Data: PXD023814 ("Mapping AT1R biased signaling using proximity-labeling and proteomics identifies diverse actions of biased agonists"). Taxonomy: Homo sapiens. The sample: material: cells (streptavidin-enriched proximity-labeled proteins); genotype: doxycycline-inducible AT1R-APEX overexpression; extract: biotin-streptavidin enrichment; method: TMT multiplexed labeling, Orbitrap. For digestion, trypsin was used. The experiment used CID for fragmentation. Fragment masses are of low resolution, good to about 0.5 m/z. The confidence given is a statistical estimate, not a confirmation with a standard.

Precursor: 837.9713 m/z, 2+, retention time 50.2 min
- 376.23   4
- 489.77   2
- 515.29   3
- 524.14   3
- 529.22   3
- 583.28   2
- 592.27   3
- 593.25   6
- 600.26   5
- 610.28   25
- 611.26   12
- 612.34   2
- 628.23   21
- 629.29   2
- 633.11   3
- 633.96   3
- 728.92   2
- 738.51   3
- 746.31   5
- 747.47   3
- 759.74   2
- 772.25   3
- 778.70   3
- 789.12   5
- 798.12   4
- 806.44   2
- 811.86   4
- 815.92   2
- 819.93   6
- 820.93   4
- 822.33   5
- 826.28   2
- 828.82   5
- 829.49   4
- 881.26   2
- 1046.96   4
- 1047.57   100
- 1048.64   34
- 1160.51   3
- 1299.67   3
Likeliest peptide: AEVNTIPGFDGVVK[TMT6plex]
Match probability: 0.65
Neutral mass: 1673.928 Da
Peaks accounted for: y1 (376.23), b5 (515.29), a6 (600.26), b6-18 (610.28), b6 (628.23), b6+i (629.29), y5 (746.31), y8 (1047.57), y8+i (1048.64), y9 (1160.51), b13 (1299.67)